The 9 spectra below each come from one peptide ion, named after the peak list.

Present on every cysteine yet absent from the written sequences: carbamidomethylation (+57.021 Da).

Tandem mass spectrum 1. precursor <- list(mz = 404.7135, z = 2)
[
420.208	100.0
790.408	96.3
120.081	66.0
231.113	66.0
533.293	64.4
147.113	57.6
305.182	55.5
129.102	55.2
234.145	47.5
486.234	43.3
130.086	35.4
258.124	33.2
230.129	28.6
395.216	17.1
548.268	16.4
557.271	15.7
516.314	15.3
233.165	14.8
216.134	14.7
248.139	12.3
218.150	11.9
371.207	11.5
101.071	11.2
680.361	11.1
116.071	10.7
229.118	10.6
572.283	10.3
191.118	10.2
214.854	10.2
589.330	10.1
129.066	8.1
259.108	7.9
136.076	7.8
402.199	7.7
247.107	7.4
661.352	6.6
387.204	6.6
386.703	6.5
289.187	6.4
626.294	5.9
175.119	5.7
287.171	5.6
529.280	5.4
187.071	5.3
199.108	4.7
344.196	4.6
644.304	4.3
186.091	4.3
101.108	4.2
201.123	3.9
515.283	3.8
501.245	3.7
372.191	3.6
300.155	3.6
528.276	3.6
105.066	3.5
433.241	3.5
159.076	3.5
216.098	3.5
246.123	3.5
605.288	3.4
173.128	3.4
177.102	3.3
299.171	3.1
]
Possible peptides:
1. QFIDASK (confidence 99%)
Theoretical neutral mass: 807.4127 Da
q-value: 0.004
From protein: Anionic trypsin (Q29463)
Taxon: Bos taurus
Order not fixed by the main ion series: none
Fragment matches:
m/z 420.208: y4
m/z 120.081: immonium F
m/z 533.293: y5
m/z 147.113: y1
m/z 305.182: y3
m/z 129.102: y1-H2O
m/z 234.145: y2
m/z 486.234: b4-H2O
m/z 130.086: y1-NH3
m/z 258.124: b2-H2O
m/z 557.271: b5-H2O
m/z 216.134: y2-H2O
m/z 248.139: a2
m/z 371.207: b3-H2O
m/z 101.071: a1
m/z 680.361: y6
m/z 229.118: int(ID)
m/z 259.108: b2-NH3
m/z 402.199: y4-H2O
m/z 287.171: y3-H2O
m/z 187.071: int(DA)
m/z 644.304: b6-H2O
m/z 101.108: immonium K
m/z 201.123: int(ID-CO)
m/z 515.283: y5-H2O
m/z 372.191: b3-NH3
m/z 300.155: int(IDA)
m/z 159.076: int(AS)

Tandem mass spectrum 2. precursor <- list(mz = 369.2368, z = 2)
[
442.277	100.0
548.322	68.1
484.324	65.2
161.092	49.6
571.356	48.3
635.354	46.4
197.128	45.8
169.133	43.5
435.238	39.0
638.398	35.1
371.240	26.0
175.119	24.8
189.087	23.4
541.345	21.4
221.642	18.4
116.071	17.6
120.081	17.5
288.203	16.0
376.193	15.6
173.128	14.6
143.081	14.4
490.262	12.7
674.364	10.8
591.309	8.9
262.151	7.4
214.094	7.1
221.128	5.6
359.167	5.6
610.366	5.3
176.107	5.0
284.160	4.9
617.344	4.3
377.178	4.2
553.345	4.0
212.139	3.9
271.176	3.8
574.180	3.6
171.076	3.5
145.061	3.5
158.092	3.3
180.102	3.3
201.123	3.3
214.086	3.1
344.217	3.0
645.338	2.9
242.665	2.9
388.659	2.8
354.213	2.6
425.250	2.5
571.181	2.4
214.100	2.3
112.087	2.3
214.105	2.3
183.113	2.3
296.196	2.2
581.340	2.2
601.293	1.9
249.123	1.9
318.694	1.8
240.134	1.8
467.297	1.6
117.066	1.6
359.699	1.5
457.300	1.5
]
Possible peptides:
1. VPVPVAR (confidence 85%)
Theoretical neutral mass: 736.4596 Da
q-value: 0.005
Order not fixed by the main ion series: P4-A6
Fragment matches:
m/z 442.277: y4
m/z 197.128: b2
m/z 169.133: a2
m/z 638.398: y6
m/z 175.119: y1
m/z 541.345: y5
m/z 221.642: y4 2+
m/z 271.176: y5 2+
m/z 158.092: y1-NH3
m/z 425.250: y4-NH3
m/z 112.087: immonium R-NH3
m/z 296.196: b3

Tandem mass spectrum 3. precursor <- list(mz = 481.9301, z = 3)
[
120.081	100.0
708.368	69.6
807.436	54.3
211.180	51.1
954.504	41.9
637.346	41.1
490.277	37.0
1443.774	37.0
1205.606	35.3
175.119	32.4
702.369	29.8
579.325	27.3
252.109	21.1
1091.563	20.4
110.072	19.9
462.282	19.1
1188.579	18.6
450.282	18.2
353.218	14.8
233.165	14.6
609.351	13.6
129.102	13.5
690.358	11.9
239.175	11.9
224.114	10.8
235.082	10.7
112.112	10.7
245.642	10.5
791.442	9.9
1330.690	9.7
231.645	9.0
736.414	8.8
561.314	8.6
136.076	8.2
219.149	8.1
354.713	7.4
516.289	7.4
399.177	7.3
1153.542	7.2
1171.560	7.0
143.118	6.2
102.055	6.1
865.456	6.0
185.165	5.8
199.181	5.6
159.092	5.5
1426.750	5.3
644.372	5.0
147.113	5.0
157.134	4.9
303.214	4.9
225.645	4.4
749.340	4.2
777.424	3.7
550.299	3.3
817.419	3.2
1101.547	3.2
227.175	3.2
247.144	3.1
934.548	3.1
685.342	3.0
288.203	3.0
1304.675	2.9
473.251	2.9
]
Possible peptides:
1. (+26)-LVNHFVEEFKR (confidence 90%)
Theoretical neutral mass: 1442.7670 Da
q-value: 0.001
From protein: Heat shock 70 kDa protein 1A (HSPA1A, P0DMV8)
Taxon: Homo sapiens
Order not fixed by the main ion series: none
Fragment matches:
m/z 120.081: immonium F
m/z 708.368: y5
m/z 807.436: y6
m/z 211.180: a2
m/z 954.504: y7
m/z 637.346: b5
m/z 490.277: b4
m/z 1443.774: p
m/z 1205.606: y9
m/z 175.119: y1
m/z 579.325: y4
m/z 252.109: int(NH)
m/z 1091.563: y8
m/z 110.072: immonium H
m/z 462.282: a4
m/z 1188.579: y9-NH3
m/z 450.282: y3
m/z 353.218: b3
m/z 609.351: a5
m/z 690.358: y5-H2O
m/z 239.175: b2
m/z 224.114: int(NH-CO)
m/z 112.112: a1
m/z 245.642: b4 2+
m/z 736.414: b6
m/z 561.314: y4-H2O
m/z 219.149: int(FV-CO)
m/z 399.177: int(NHF)
m/z 102.055: immonium E
m/z 865.456: b7
m/z 303.214: y2
m/z 225.645: y3 2+
m/z 247.144: int(FV)
m/z 1304.675: y10
m/z 473.251: b4-NH3

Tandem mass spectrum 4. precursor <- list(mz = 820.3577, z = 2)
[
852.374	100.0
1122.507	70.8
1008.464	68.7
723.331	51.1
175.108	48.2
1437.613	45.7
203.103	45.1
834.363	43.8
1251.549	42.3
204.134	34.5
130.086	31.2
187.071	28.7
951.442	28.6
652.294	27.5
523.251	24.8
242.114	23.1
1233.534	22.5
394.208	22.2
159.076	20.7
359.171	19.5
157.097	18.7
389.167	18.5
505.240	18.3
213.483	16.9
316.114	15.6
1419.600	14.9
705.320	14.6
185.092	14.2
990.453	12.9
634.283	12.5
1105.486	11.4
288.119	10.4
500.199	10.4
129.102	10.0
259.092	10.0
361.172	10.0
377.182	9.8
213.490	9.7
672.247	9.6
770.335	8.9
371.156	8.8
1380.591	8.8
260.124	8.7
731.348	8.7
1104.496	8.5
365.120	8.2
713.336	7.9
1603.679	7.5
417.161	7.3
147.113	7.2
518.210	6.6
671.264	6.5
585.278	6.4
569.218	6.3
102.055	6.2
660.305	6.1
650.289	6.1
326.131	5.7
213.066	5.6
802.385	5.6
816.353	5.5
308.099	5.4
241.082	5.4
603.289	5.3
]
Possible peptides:
1. TTGEENGVEAEEW(kyn)GK (confidence 90%)
Theoretical neutral mass: 1638.7009 Da
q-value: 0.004
From protein: Dynamin-1-like protein (DNM1L, O00429)
Taxon: Homo sapiens
Order not fixed by the main ion series: none
Fragment matches:
m/z 852.374: y7
m/z 1122.507: y10
m/z 1008.464: y9
m/z 723.331: y6
m/z 175.108: a2
m/z 1437.613: y13
m/z 203.103: b2
m/z 834.363: y7-H2O
m/z 1251.549: y11
m/z 204.134: y2
m/z 130.086: y1-NH3
m/z 187.071: int(GE)
m/z 951.442: y8
m/z 652.294: y5
m/z 523.251: y4
m/z 242.114: b3-H2O
m/z 1233.534: y11-H2O
m/z 394.208: y3
m/z 159.076: int(TG)
m/z 157.097: int(GV)
m/z 389.167: b4
m/z 505.240: y4-H2O
m/z 316.114: int(GEE)
m/z 1419.600: y13-H2O
m/z 705.320: y6-H2O
m/z 185.092: b2-H2O
m/z 990.453: y9-H2O
m/z 634.283: y5-H2O
m/z 1105.486: y10-NH3
m/z 288.119: int(TGE)
m/z 500.199: b5-H2O
m/z 129.102: y1-H2O
m/z 259.092: int(EE)
m/z 361.172: a4
m/z 377.182: y3-NH3
m/z 672.247: b7-NH3
m/z 770.335: b8-H2O
m/z 371.156: b4-H2O
m/z 1380.591: y12
m/z 260.124: b3
m/z 1104.496: y10-H2O
m/z 417.161: int(TGEE)
m/z 147.113: y1
m/z 518.210: b5
m/z 671.264: b7-H2O
m/z 102.055: immonium E
m/z 241.082: int(EE-H2O)

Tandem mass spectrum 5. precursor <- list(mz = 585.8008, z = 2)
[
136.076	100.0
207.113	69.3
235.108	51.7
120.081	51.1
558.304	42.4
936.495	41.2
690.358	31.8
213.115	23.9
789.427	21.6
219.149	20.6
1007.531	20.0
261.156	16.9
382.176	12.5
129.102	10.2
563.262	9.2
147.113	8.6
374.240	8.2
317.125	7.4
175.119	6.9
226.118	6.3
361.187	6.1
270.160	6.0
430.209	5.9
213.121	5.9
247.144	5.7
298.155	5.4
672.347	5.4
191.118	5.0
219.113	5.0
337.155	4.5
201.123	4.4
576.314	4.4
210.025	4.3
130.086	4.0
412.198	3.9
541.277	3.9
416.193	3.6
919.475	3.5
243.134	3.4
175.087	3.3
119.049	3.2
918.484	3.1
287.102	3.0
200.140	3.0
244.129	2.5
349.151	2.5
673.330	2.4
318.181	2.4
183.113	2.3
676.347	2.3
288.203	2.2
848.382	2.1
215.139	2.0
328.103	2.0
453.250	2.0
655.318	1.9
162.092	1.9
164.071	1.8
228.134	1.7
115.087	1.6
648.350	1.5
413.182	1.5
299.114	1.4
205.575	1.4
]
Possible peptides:
1. YAFVNW(ox)INK (confidence 90%)
Theoretical neutral mass: 1169.5869 Da
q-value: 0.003
Order not fixed by the main ion series: none
Fragment matches:
m/z 136.076: immonium Y
m/z 207.113: a2
m/z 235.108: b2
m/z 120.081: immonium F
m/z 558.304: y4-H2O
m/z 936.495: y7
m/z 690.358: y5
m/z 789.427: y6
m/z 219.149: int(FV-CO)
m/z 1007.531: y8
m/z 261.156: y2
m/z 382.176: b3
m/z 129.102: y1-H2O
m/z 563.262: int(FVNW(ox))
m/z 147.113: y1
m/z 374.240: y3
m/z 317.125: int(NW(ox))
m/z 361.187: int(FVN)
m/z 430.209: int(NW(ox)I)
m/z 247.144: int(FV)
m/z 191.118: int(AF-CO)
m/z 219.113: int(AF)
m/z 576.314: y4
m/z 130.086: y1-NH3
m/z 416.193: int(VNW(ox))
m/z 919.475: y7-NH3
m/z 200.140: int(IN-CO)
m/z 244.129: y2-NH3
m/z 673.330: y5-NH3
m/z 318.181: int(AFV)
m/z 228.134: int(IN)

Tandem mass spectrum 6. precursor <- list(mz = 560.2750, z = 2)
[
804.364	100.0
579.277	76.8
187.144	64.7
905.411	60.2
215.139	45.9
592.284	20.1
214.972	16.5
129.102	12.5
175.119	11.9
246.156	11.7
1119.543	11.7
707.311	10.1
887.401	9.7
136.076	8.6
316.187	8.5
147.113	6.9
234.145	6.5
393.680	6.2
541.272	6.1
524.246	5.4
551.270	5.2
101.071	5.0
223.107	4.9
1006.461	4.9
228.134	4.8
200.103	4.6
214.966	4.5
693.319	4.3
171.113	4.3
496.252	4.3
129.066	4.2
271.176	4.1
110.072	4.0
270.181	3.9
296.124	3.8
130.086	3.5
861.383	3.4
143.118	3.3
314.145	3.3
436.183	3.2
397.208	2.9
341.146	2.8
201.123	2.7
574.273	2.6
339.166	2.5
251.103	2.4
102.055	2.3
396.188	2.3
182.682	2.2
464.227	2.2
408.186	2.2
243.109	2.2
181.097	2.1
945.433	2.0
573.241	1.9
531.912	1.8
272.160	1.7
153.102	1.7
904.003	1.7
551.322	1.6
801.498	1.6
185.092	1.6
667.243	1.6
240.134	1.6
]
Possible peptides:
1. TLTPDQW(diox)AR (confidence 90%)
Theoretical neutral mass: 1118.5356 Da
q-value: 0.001
From protein: BolA-like protein 2 (BOLA2, Q9H3K6)
Taxon: Homo sapiens
Order not fixed by the main ion series: T1-L2
Fragment matches:
m/z 804.364: y6
m/z 187.144: a2
m/z 905.411: y7
m/z 215.139: b2
m/z 592.284: y4
m/z 175.119: y1
m/z 246.156: y2
m/z 1119.543: p
m/z 707.311: y5
m/z 887.401: y7-H2O
m/z 316.187: b3
m/z 393.680: y6-H2O 2+
m/z 551.270: p-H2O 2+
m/z 101.071: immonium Q
m/z 341.146: int(PDQ)
m/z 574.273: y4-H2O
m/z 464.227: y3
m/z 945.433: b8

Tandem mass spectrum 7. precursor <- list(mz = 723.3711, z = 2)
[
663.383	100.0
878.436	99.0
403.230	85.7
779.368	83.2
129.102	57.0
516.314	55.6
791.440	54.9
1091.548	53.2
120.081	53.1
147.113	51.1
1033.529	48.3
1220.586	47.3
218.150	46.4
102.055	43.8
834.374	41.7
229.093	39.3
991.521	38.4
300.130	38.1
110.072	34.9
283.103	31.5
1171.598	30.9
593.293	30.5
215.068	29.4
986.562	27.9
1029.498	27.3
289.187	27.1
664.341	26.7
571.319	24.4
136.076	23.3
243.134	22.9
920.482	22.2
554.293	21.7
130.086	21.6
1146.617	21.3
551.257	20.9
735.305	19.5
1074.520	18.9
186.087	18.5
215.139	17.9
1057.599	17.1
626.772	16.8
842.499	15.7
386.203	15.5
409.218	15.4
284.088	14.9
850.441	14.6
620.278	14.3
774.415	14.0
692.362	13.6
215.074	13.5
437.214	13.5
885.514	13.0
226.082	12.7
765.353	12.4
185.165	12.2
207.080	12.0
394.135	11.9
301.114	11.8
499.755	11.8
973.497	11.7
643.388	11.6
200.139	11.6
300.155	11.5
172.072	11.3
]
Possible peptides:
1. NNALNQVVLW(diox)DK (confidence 85%)
Theoretical neutral mass: 1444.7310 Da
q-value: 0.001
From protein: Signal peptidase complex subunit 3 (SPCS3, P61009)
Taxon: Homo sapiens
Order not fixed by the main ion series: N5-V7, L9-D11
Fragment matches:
m/z 129.102: y1-H2O
m/z 147.113: y1
m/z 1033.529: y8
m/z 229.093: b2
m/z 300.130: b3
m/z 283.103: b3-NH3
m/z 593.293: y4
m/z 130.086: y1-NH3
m/z 1146.617: y9
m/z 692.362: y5

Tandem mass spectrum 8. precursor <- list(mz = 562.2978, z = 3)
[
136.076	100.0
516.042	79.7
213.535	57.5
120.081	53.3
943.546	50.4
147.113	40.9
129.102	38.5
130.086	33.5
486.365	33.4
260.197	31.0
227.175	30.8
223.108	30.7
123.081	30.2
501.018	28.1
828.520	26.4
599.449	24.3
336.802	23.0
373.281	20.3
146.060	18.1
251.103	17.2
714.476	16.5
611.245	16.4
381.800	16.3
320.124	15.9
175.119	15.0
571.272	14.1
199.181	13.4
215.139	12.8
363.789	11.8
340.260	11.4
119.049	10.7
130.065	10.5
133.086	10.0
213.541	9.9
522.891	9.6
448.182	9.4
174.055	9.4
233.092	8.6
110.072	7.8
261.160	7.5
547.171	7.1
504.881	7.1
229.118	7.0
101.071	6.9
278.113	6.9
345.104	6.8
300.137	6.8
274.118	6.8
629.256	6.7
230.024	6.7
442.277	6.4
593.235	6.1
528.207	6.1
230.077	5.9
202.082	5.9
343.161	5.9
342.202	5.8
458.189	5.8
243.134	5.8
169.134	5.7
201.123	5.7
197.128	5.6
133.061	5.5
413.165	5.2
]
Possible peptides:
1. YSSW(kyn)TLDNDILLIK (confidence 90%)
Theoretical neutral mass: 1683.8720 Da
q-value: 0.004
From protein: Anionic trypsin (Q29463)
Taxon: Bos taurus
Order not fixed by the main ion series: Y1-S2, S3-W4
Fragment matches:
m/z 136.076: immonium Y
m/z 943.546: y8
m/z 147.113: y1
m/z 129.102: y1-H2O
m/z 130.086: y1-NH3
m/z 486.365: y4
m/z 260.197: y2
m/z 227.175: int(IL)
m/z 223.108: a2
m/z 828.520: y7
m/z 599.449: y5
m/z 373.281: y3
m/z 251.103: b2
m/z 714.476: y6
m/z 611.245: b5-H2O
m/z 320.124: b3-H2O
m/z 199.181: int(IL-CO)
m/z 215.139: int(TL)
m/z 340.260: int(ILL)
m/z 233.092: b2-H2O
m/z 229.118: int(LD)
m/z 278.113: int(SW(kyn))
m/z 345.104: int(DND)
m/z 629.256: b5
m/z 528.207: b4
m/z 230.077: int(DN)
m/z 202.082: int(DN-CO)
m/z 343.161: int(LDN)
m/z 342.202: int(DIL)
m/z 458.189: int(LDND)
m/z 201.123: int(LD-CO)
m/z 197.128: int(TL-H2O)

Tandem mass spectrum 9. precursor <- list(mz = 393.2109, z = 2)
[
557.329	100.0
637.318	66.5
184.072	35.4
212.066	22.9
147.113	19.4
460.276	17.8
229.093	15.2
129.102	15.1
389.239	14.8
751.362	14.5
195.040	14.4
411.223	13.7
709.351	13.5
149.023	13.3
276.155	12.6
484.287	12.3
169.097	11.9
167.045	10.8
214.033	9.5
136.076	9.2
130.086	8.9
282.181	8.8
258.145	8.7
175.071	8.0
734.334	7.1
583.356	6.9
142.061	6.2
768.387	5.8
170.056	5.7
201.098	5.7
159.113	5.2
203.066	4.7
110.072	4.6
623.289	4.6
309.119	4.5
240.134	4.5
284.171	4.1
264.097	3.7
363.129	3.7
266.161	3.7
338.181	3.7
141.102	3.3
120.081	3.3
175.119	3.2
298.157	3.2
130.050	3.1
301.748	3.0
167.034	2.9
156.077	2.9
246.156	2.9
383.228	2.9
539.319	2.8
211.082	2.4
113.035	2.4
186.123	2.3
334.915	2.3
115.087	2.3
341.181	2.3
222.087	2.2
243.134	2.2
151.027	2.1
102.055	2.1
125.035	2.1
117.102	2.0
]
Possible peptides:
1. NNPALEK (confidence 99%)
Theoretical neutral mass: 784.4079 Da
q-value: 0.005
Order not fixed by the main ion series: none
Fragment matches:
m/z 557.329: y5
m/z 212.066: b2-NH3
m/z 147.113: y1
m/z 460.276: y4
m/z 229.093: b2
m/z 129.102: y1-H2O
m/z 389.239: y3
m/z 411.223: int(PALE)
m/z 276.155: y2
m/z 130.086: y1-NH3
m/z 282.181: int(PAL)
m/z 258.145: y2-H2O
m/z 201.098: a2
m/z 309.119: b3-NH3
m/z 539.319: y5-H2O
m/z 211.082: b2-H2O
m/z 102.055: immonium E

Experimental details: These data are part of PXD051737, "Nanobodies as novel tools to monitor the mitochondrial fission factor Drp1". Taxon: Homo sapiens. The digest was prepared with trypsin. Instrument: Q Exactive HF. Peaks come from MaxQuant's processed lists, in which most multiply charged fragments are given as 1+.